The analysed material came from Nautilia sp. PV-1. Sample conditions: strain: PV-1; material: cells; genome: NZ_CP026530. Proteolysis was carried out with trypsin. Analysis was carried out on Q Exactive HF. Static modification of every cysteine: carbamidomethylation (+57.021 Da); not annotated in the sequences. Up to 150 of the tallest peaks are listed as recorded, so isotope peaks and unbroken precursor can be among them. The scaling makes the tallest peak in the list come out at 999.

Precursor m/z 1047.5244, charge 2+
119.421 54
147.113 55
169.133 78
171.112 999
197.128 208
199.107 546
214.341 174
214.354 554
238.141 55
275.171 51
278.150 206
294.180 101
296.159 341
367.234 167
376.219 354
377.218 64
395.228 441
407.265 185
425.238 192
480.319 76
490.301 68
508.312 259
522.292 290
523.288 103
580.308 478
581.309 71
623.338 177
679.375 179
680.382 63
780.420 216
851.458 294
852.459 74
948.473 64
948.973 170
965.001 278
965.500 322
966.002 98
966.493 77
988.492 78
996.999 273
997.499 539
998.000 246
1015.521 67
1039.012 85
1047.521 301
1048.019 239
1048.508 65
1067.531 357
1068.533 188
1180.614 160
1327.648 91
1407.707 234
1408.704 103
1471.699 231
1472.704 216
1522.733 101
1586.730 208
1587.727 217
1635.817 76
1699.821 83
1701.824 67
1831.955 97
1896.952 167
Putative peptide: TPPVLDGSM[+15.9949]ITDATVGFTQK 0.99
Modifications: oxidation on M9; Mass error: -0.4 ppm; Share of listed intensity explained: 88%; Backbone bonds with an ion: 17 of 19; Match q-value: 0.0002; Protein match: Protein translocase subunit SecD (secD, B9L684); Position in protein: 234-253; Observed mass: 2093.034 Da; Residues the ladder does not order: G7-S8, T11-D12
What each peak is: 147.113 = y1, 275.171 = y2, 376.219 = y3, 523.288 = y4, 580.308 = y5, 679.375 = y6, 780.420 = y7, 851.458 = y8, 1067.531 = y10, 1180.614 = y11, 1327.648 = y12, 1471.699 = y14, 1586.730 = y15, 1699.821 = y16, 948.473 = y18 2+, 996.999 = y19 2+, 199.107 = b2, 296.159 = b3, 395.228 = b4, 508.312 = b5, 623.338 = b6, 1407.707 = y14-CH4SO, 1522.733 = y15-CH4SO, 1635.817 = y16-CH4SO, 965.001 = y19-CH4SO 2+, 988.492 = y19-NH3 2+, 278.150 = b3-H2O, 490.301 = b5-H2O, 171.112 = a2, 367.234 = a4, 480.319 = a5, 1015.521 = parent-CH4SO 2+, 1039.012 = parent-NH3 2+, 1047.521 = parent 2+, 169.133 = internal-PV-CO, 197.128 = internal-PV, 294.180 = internal-PPV, 407.265 = internal-PPVL, 425.238 = internal-PVLD, 522.292 = internal-PPVLD, 581.309 = y5 isotope, 680.382 = y6 isotope, 852.459 = y8 isotope, 965.500 = y19-CH4SO 2+ isotope, 966.002 = y19-CH4SO 2+ 2nd isotope, 997.499 = y19 2+ isotope, 998.000 = y19 2+ 2nd isotope, 1048.019 = parent 2+ isotope, 1068.533 = y10 isotope, 1408.704 = y14-CH4SO isotope, 1472.704 = y14 isotope, 1587.727 = y15 isotope